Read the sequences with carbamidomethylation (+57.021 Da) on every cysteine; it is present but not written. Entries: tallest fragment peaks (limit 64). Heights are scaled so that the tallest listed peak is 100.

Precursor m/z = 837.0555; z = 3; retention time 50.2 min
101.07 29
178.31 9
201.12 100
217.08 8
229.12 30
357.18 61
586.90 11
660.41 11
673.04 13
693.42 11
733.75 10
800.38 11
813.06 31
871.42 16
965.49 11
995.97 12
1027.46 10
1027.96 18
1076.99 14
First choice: DIQVGNTGHSSVEDAQATM[Oxidation]ELYK [low]
Annotation:
a2: 201.12
b3: 357.18
b2: 229.12
immonium Q: 101.07
y19^2+ iso1: 1027.96
y7: 871.42
y20^2+: 1076.99
y6: 800.38
y19^2+: 1027.46

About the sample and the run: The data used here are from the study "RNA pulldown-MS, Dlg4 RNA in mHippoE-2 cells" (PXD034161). The sample under study is from Mus musculus. Experimental condition: strain: mHippoE-2; material: hippocampal cell line lysate; extract: RNA pulldown, streptavidin-agarose, biotin elution. The protein sample was treated with trypsin for digestion. The mass spectrometer used for acquisition was Q Exactive HF.